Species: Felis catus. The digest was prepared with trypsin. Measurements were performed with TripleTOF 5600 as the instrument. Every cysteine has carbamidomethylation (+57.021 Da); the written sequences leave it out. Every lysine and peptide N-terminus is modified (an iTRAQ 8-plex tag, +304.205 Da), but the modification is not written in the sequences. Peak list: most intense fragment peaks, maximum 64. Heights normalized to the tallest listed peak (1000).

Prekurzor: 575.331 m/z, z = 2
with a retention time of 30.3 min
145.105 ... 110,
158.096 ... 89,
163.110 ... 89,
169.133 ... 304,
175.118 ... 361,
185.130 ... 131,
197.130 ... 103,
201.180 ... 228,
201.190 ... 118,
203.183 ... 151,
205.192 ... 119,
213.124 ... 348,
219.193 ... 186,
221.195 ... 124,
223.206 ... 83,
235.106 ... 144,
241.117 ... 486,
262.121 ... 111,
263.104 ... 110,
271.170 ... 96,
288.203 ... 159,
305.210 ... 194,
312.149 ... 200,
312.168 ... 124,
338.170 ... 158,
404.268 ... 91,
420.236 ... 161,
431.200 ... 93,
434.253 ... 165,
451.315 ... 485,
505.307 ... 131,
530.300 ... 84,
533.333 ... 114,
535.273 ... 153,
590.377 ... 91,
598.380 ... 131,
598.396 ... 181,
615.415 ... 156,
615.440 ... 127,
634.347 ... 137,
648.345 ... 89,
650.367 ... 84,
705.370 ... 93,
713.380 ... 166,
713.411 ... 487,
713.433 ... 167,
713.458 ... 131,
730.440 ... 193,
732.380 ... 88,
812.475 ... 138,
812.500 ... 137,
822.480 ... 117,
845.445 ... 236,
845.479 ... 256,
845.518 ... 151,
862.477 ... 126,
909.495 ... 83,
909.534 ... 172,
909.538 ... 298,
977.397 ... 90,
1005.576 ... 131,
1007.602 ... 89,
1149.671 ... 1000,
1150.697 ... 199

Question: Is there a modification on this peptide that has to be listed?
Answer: None.

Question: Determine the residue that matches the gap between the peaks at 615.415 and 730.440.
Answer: A residue mass of 115.027, that of aspartate (D), matches the observed gap of 115.025.

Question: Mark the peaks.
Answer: y1 = 175.118; y2-NH3 = 271.170; y2 = 288.203; tag ion = 305.210; b1 = 420.236; y5-NH3 = 598.396; y5 = 615.415; b3 = 648.345; y6-NH3 = 713.411; y6 = 730.440; b5 = 862.477; p = 1149.671

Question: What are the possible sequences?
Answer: DDLTLLR (very high)

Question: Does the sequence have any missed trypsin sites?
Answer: No missed cleavages.

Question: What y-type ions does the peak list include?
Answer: y1, y2, y5 and y6.

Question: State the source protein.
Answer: Early endosome antigen 1 (EEA1, A0ABI7XHW7), residues 82 to 88 (not unique: other genes encoding it, 1).

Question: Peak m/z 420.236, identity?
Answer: Identity of m/z 420.236: b1 - the first residue (D), charge 1+.